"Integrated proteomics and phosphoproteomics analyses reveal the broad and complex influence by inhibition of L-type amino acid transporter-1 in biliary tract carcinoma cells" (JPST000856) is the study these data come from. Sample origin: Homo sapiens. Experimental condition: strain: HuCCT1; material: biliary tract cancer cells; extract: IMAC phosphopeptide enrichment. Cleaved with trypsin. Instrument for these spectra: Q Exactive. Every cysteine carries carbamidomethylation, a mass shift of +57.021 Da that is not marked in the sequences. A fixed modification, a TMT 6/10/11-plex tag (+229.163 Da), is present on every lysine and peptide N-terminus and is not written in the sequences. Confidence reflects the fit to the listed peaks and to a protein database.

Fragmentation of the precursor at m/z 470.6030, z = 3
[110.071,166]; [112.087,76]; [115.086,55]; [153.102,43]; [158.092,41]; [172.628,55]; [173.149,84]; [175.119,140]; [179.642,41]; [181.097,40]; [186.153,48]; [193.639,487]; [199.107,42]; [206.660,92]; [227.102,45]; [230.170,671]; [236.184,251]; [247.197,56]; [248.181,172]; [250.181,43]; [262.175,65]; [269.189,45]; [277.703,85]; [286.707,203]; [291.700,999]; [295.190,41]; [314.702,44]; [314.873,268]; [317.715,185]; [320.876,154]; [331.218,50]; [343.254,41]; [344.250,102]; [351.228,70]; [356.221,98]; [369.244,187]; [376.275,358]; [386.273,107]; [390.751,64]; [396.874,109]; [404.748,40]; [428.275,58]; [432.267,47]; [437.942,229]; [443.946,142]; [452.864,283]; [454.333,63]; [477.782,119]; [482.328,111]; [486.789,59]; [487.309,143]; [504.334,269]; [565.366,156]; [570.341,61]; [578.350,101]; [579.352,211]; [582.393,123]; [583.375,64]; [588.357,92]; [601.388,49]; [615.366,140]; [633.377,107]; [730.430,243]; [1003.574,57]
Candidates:
* RLT[+79.9663]PEQK (99%)
Mass error: +1.9 ppm; Share of listed intensity explained: 47%; Cleavages seen: 6 of 6; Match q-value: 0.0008; Protein match: Protein Shroom3 (SHROOM3, Q8TF72); Organism: Homo sapiens; Residues whose order the peaks leave open: none
Ion assignments:
[110.071,166] (?); [112.087,76] (imm R-NH3); [115.086,55] (?); [153.102,43] (?); [158.092,41] (?); [172.628,55] (?); [173.149,84] (?); [175.119,140] (?); [179.642,41] (?); [181.097,40] (?); [186.153,48] (?); [193.639,487] (b1^2+); [199.107,42] (?); [206.660,92] (?); [227.102,45] (?); [230.170,671] (tag ion); [236.184,251] (?); [247.197,56] (?); [248.181,172] (?); [250.181,43] (b2^2+); [262.175,65] (?); [269.189,45] (?); [277.703,85] (?); [286.707,203] (?); [291.700,999] (b3-H3PO4^2+); [295.190,41] (?); [314.702,44] (?); [314.873,268] (?); [317.715,185] (?); [320.876,154] (?); [331.218,50] (?); [343.254,41] (?); [344.250,102] (?); [351.228,70] (?); [356.221,98] (?); [369.244,187] (?); [376.275,358] (y1); [386.273,107] (b1); [390.751,64] (?); [396.874,109] (?); [404.748,40] (b5-H3PO4^2+); [428.275,58] (?); [432.267,47] (?); [437.942,229] (precursor-H3PO4^3+); [443.946,142] (?); [452.864,283] (?); [454.333,63] (?); [477.782,119] (?); [482.328,111] (b2-NH3); [486.789,59] (?); [487.309,143] (y2-NH3); [504.334,269] (y2); [565.366,156] (?); [570.341,61] (?); [578.350,101] (?); [579.352,211] (?); [582.393,123] (b3-H3PO4); [583.375,64] (?); [588.357,92] (?); [601.388,49] (?); [615.366,140] (y3-H2O); [633.377,107] (y3); [730.430,243] (y4); [1003.574,57] (?)